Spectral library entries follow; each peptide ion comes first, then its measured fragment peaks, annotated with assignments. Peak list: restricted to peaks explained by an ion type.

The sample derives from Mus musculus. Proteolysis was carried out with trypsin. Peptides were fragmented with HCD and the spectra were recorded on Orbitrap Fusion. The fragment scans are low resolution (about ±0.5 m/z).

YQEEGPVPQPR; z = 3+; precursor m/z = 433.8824
136.14:18 [Y immonium]; 157.14:8 [y1-18]; 175.19:18 [y1];
249.31:24 [y4(2+)]; 255.15:13 [y2-17]; 272.21:23 [y2];
292.18:11 [b2]; 383.34:6 [y3-17]; 400.29:9 [y3];
497.35:100 [y4]; 498.31:36 [y4 isotope]; 589.32:6 [b5-18];
607.31:17 [b5]; 608.30:8 [b5 isotope]; 704.34:3 [b6]
Estimated confidence: 0.99

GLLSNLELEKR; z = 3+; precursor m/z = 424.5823
143.15:100 [a2]; 171.10:22 [b2]; 175.14:24 [y1];
243.16:12 [b5(2+)]; 303.22:27 [y2]; 385.25:14 [y6-18(2+)];
394.42:13 [y6(2+)]; 442.29:30 [y7-18(2+)]; 494.79:26 [y8(2+)];
545.33:39 [y4]; 546.39:12 [y4 isotope]; 551.54:16 [y9(2+)];
674.43:47 [y5]; 675.44:18 [y5 isotope]; 787.49:23 [y6];
788.47:12 [y6 isotope]; 901.51:17 [y7]; 902.56:9 [y7 isotope];
988.54:14 [y8]
Estimated confidence: 0.98

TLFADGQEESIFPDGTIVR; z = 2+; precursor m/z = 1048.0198
175.14:33 [y1]; 187.15:38 [a2]; 215.14:42 [b2];
362.29:24 [b3]; 545.33:35 [y5]; 757.43:100 [y7];
758.40:42 [y7 isotope]; 862.54:23 [b8]; 904.52:82 [y8];
905.49:55 [y8 isotope]; 1017.58:26 [y9]; 1104.66:53 [y10];
1105.66:22 [y10 isotope]; 1233.65:27 [y11]; 1234.67:21 [y11 isotope];
1362.76:28 [y12]
Estimated confidence: 0.99

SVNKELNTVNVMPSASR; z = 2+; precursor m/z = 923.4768
159.13:19 [a2]; 175.16:22 [y1]; 187.10:16 [b2];
301.23:20 [b3]; 429.28:23 [b4]; 517.32:100 [y5];
518.34:25 [y5 isotope]; 540.33:17 [b5-18]; 558.36:47 [b5];
559.29:16 [b5 isotope]; 648.42:55 [y6]; 649.37:18 [y6 isotope];
671.41:26 [b6]; 747.51:18 [y7]; 773.65:27 [y14(2+)];
830.78:42 [y15(2+)]; 861.52:70 [y8]; 862.49:28 [y8 isotope];
914.82:61 [p-18(2+)]; 960.56:41 [y9]; 1061.56:43 [y10];
1062.58:27 [y10 isotope]; 1175.65:67 [y11]; 1176.64:49 [y11 isotope];
1288.71:67 [y12]; 1289.69:46 [y12 isotope]; 1417.74:31 [y13];
1418.76:29 [y13 isotope]
Estimated confidence: 0.99

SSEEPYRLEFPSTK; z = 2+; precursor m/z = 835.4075
129.14:22 [y1-18]; 147.13:25 [y1 or a2]; 175.12:21 [b2];
248.18:34 [y2]; 286.13:20 [b3-18]; 432.32:71 [y4];
433.26:19 [b4]; 579.39:31 [y5]; 619.60:49 [y10(2+)];
668.41:15 [b11(2+)]; 684.17:31 [y11(2+)]; 826.44:35 [p-18(2+)];
1091.52:68 [b9]; 1092.54:27 [b9 isotope]; 1210.62:17 [a10];
1237.74:33 [y10]; 1238.65:100 [b10]; 1239.62:45 [b10 isotope]
Estimated confidence: 0.99